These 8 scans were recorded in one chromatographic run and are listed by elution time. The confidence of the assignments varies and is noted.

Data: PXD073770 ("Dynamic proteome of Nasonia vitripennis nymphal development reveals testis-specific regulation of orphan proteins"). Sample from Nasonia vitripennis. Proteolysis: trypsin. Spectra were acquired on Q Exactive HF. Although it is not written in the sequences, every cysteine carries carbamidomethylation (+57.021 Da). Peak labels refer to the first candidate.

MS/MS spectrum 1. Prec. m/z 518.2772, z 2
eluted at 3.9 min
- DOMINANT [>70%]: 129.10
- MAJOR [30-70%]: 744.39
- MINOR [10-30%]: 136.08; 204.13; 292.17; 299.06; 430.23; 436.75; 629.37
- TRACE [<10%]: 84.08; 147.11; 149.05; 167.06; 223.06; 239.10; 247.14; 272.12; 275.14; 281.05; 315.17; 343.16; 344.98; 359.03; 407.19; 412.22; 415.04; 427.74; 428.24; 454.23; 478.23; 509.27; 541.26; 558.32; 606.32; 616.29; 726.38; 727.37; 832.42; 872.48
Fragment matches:
* 147.11 = y1 +K
* 204.13 = y2 +G
* 430.23 = y4 +PE
* 558.32 = y5 +K
* 629.37 = y6 +A
* 744.39 = y7 +D
* 872.48 = y8 +K
* 436.75 = y8++
* 292.17 = b2 +YK
* 407.19 = b3 +D
* 478.23 = b4 +A
* 606.32 = b5 +K
* 832.42 = b7 +PE
* 129.10 = y1-H2O
* 315.17 = y3-H2O
* 412.22 = y4-H2O
* 726.38 = y7-H2O
* 427.74 = y8-H2O++
* 428.24 = y8-NH3++
* 275.14 = b2-NH3
* 509.27 = precursor-H2O++
* 84.08 = immonium K-NH3
* 136.08 = immonium Y
Leading candidate: YKDAKPEGK - 0.99
Theoretical neutral mass: 1034.5397 Da
Intensity explained: 82%
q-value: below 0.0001
From protein: Large ribosomal subunit protein uL15 (100122886, A0A7M7GCN3)
Species: Nasonia vitripennis
Order taken from the database: P6-E7

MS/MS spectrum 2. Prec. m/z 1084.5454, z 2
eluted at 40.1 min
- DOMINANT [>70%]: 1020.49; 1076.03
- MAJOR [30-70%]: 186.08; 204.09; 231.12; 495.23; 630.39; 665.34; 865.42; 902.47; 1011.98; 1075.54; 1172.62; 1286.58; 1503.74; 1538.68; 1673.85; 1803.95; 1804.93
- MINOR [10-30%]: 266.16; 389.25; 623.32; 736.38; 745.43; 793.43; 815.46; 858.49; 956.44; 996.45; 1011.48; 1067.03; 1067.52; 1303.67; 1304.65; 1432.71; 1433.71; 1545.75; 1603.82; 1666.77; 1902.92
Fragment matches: -
Leading candidate: unassigned

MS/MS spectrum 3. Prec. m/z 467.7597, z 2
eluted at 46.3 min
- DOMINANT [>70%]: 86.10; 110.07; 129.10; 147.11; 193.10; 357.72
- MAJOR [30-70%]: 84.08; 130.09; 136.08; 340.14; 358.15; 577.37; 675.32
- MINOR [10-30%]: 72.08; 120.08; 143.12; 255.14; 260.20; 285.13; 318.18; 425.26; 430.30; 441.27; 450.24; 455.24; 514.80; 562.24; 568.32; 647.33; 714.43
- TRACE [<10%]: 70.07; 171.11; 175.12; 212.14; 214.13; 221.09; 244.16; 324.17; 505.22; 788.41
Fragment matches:
* 147.11 = y1 +K
* 260.20 = y2 +L
* 430.30 = y4 +GL
* 577.37 = y5 +F
* 714.43 = y6 +H
* 357.72 = y6++
* 221.09 = b2 +GY
* 358.15 = b3 +H
* 505.22 = b4 +F
* 562.24 = b5 +G
* 675.32 = b6 +L
* 788.41 = b7 +L
* 129.10 = y1-H2O
* 130.09 = y1-NH3
* 340.14 = b3-H2O
* 193.10 = a2
* 647.33 = a6
* 143.12 = internal-GL-CO
* 171.11 = internal-GL
* 285.13 = internal-HF
* 318.18 = internal-FGL
* 455.24 = internal-HFGL
* 84.08 = immonium K-NH3
* 86.10 = immonium L/I
* 110.07 = immonium H
* 120.08 = immonium F
* 136.08 = immonium Y
Leading candidate: GYHFGLLK - 0.99
Theoretical neutral mass: 933.5072 Da
Intensity explained: 86%
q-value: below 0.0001
From protein: Voltage-dependent anion-selective channel protein 3 (100120516, A0A7M7GKF6)
Species: Nasonia vitripennis
Order taken from the database: G1-Y2

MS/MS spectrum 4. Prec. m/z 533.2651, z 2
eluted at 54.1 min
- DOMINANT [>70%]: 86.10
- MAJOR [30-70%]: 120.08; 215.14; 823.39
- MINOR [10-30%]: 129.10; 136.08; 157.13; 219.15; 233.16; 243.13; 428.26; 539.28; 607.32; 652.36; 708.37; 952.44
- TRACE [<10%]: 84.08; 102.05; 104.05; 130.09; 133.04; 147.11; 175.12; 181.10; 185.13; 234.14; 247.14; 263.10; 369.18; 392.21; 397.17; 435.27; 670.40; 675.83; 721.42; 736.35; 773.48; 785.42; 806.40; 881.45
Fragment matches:
* 175.12 = y1 +R
* 435.27 = y3 +LF
* 607.32 = y5 +GD
* 708.37 = y6 +T
* 823.39 = y7 +D
* 952.44 = y8 +E
* 243.13 = b2 +LE
* 215.14 = a2
* 86.10 = immonium L/I
* 102.05 = immonium E
* 120.08 = immonium F
Leading candidate: LEDTGDLFR - 0.99
Theoretical neutral mass: 1064.5138 Da
Intensity explained: 58%
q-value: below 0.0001
Order taken from the database: G5-D6, L7-F8

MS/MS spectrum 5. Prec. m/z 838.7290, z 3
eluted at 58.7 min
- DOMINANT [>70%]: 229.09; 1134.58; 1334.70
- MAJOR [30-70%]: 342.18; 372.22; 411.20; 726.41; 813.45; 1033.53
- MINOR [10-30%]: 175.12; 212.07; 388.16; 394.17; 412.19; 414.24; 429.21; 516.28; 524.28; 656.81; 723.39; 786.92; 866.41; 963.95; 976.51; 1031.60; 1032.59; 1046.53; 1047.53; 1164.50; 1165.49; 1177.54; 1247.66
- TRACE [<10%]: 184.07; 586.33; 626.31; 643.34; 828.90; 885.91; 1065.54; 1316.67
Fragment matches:
* 175.12 = y1 +R
* 414.24 = y4 +PAA
* 586.33 = y6 +TA
* 723.39 = y7 +H
* 1065.54 = y10 +NDI
* 626.31 = y11++ +W
* 885.91 = y16++
* 963.95 = y18++ +GV
* 1047.53 = y10-H2O
Leading candidate: LSCGGIGVDSDTTWNDIHTAPAAR - 0.90
Theoretical neutral mass: 2513.1605 Da
Intensity explained: 12%
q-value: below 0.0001
Order taken from the database: L1-I6, G7-V8, D9-T13, N15-I17, T19-A20, P21-A23
Probable co-eluting peptide: NNISITGYSPIGSPGAK [z=2] - b2 229.09, b3 342.18, y4 372.22, b4 429.21, y6 516.28, b6 643.34, y8 726.41, y9 813.45, y10 976.51, y11 1033.53, y12 1134.58, y13 1247.66, y14 1334.70

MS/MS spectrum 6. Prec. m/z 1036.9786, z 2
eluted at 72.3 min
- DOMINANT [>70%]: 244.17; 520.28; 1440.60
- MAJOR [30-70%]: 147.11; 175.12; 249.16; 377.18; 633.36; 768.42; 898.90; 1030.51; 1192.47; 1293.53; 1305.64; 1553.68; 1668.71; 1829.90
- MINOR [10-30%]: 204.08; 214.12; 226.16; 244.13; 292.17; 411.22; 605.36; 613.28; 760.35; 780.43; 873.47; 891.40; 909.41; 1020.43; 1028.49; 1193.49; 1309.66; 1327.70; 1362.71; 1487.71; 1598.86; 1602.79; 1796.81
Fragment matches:
* 147.11 = y1 +K
* 411.22 = y3 +TY
* 613.28 = y5 +SD
* 760.35 = y6 +F
* 891.40 = y7 +M
* 1020.43 = y8 +E
* 1192.47 = y10 +GD
* 1293.53 = y11 +T
* 1440.60 = y12 +F
* 1553.68 = y13 +I
* 1668.71 = y14 +D
* 1796.81 = y15 +K
* 898.90 = y15++
* 520.28 = b4
* 633.36 = b5 +I
* 780.43 = b6 +F
* 292.17 = y2-H2O
* 249.16 = a2
* 244.13 = internal-KD
Leading candidate: IYKDIFTGDEMFSDTYK - 0.99
Theoretical neutral mass: 2071.9449 Da
Intensity explained: 56%
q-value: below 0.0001
From protein: Translationally-controlled tumor protein homolog (100118434, A0A7M7H9E7)
Species: Nasonia vitripennis
Order taken from the database: I1-Y2, G8-D9, S13-D14, T15-Y16

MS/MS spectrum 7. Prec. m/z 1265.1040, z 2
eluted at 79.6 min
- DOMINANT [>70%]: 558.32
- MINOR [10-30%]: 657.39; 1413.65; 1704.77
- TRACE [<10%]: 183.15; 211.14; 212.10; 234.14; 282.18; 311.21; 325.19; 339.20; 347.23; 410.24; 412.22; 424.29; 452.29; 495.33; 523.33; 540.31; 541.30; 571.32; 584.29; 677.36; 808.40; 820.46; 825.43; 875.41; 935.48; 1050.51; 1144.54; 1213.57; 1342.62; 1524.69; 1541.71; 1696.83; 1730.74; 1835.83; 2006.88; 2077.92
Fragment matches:
* 234.14 = y2 +SK
* 347.23 = y3 +I
* 558.32 = y5 +PN
* 657.39 = y6 +V
* 820.46 = y7 +Y
* 935.48 = y8 +D
* 1050.51 = y9 +D
* 1213.57 = y10 +Y
* 1342.62 = y11 +E
* 1413.65 = y12 +A
* 1541.71 = y13 +Q
* 1704.77 = y14 +Y
* 1835.83 = y15 +M
* 2006.88 = y17 +GN
* 2077.92 = y18 +A
* 1144.54 = y20++ +PI
* 339.20 = b4
* 452.29 = b5 +I
* 523.33 = b6 +A
* 825.43 = b9 +GNM
* 540.31 = y5-H2O
* 541.30 = y5-NH3
* 1524.69 = y13-NH3
* 677.36 = b8-NH3
* 808.40 = b9-NH3
* 311.21 = a4
* 424.29 = a5
* 495.33 = a6
* 183.15 = internal-PI-CO
* 211.14 = internal-PI
* 212.10 = internal-PN
* 282.18 = internal-API
* 325.19 = internal-PNI
* 412.22 = internal-PNIS
* 584.29 = internal-PIAGNM
Leading candidate: LGAPIAGNMYQAEYDDYVPNISK - 0.99
Theoretical neutral mass: 2528.1893 Da
Intensity explained: 93%
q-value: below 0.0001
From protein: Uncharacterized protein (100124111, A0A7M7IUD7)
Species: Nasonia vitripennis
Order taken from the database: L1-A3, G7-N8, P19-N20, S22-K23

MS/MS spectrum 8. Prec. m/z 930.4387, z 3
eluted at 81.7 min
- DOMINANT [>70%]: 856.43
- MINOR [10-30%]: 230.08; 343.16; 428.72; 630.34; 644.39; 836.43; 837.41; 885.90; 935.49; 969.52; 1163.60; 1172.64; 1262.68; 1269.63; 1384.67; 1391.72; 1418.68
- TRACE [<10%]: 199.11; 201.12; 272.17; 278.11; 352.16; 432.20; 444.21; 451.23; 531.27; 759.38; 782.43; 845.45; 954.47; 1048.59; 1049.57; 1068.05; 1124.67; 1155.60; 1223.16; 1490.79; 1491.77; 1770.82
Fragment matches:
* 272.17 = y2 +PR
* 432.20 = y3 +C
* 531.27 = y4 +V
* 630.34 = y5 +V
* 759.38 = y6 +E
* 856.43 = y7 +P
* 428.72 = y7++
* 969.52 = y8 +L
* 1155.60 = y9 +W
* 1269.63 = y11 +GG
* 1384.67 = y12 +D
* 230.08 = internal-DGG
* 343.16 = internal-IDGG
Leading candidate: SFM[Oxidation]GKPSSFGSYIDGGWLPEVVCPR - 0.90
Theoretical neutral mass: 2788.2989 Da
Intensity explained: 44%
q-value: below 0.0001
Order taken from the database: S1-I13, P24-R25
Probable co-eluting peptide: GNPTVEVDLVTENGLFR [z=2] - y7 836.43, y8 935.49, y10 1163.60, y11 1262.68, y12 1391.72, y13 1490.79